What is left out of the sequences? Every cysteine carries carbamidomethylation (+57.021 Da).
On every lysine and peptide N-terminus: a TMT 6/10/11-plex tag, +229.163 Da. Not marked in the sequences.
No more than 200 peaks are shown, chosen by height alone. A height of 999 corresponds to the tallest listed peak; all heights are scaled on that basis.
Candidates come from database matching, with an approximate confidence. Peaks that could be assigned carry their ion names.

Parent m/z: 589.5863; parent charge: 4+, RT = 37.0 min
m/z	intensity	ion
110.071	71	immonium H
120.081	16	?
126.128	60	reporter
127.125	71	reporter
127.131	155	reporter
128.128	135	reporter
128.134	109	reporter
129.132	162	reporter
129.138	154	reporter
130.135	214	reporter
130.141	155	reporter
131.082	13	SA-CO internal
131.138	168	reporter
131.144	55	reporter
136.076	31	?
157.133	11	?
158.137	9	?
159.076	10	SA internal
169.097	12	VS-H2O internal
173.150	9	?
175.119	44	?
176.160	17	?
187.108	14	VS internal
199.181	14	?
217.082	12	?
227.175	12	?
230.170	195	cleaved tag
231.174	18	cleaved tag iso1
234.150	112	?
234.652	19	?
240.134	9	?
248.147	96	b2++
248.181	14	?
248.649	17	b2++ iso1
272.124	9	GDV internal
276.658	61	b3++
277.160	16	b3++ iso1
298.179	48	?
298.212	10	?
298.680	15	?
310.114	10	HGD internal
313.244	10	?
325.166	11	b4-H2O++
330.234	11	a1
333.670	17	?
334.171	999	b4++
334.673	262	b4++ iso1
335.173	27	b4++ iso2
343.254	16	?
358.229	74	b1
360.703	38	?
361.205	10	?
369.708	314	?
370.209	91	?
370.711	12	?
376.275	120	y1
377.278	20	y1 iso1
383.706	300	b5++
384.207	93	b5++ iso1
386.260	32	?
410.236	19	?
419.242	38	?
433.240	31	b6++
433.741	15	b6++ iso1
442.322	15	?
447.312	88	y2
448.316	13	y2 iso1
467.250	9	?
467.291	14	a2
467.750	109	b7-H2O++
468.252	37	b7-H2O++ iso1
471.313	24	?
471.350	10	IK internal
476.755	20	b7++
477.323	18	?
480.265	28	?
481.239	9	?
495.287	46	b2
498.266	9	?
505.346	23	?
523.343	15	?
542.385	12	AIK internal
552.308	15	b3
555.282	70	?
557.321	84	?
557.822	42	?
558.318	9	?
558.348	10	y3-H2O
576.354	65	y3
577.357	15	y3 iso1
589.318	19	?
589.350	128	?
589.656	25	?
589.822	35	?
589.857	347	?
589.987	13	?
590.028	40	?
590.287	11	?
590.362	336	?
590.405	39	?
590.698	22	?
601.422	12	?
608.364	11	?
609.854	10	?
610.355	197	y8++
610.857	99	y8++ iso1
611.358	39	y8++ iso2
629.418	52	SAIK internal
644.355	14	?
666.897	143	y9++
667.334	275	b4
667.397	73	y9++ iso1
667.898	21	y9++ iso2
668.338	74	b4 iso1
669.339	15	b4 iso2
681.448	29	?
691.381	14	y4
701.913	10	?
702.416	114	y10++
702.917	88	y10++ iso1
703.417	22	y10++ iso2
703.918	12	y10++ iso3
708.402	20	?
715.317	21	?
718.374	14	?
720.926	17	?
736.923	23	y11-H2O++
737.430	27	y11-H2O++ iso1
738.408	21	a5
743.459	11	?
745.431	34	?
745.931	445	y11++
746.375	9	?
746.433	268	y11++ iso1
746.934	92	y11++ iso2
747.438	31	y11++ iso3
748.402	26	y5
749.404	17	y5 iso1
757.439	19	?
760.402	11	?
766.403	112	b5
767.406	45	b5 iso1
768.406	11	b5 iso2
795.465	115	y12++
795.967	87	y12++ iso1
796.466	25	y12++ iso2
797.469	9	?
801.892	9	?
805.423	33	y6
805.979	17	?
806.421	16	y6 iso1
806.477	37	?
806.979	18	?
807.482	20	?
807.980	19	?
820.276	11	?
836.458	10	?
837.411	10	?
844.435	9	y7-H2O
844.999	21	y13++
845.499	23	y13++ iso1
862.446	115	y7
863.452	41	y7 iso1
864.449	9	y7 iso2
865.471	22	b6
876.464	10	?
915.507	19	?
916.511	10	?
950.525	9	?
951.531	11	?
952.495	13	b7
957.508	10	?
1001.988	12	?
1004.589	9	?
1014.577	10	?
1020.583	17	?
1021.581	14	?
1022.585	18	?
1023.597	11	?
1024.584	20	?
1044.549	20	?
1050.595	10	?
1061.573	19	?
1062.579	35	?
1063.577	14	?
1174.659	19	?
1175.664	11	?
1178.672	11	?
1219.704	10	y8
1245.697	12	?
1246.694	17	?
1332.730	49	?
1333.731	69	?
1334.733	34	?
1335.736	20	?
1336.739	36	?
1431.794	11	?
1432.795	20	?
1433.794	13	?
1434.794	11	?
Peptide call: QHGDVVSAIKGGGDEAK
Conf.: very strong, 99%
Also possible: none
Precursor error: -0.1 ppm; Share of listed intensity explained: 68%; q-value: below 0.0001; Species: Mus musculus; Precursor neutral mass: 2354.316 Da; Order not fixed by the main ion series: none

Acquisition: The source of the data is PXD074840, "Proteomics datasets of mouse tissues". Organism: Mus musculus. Digested with trypsin. Instrument: Orbitrap Exploris 240; fragmentation: HCD.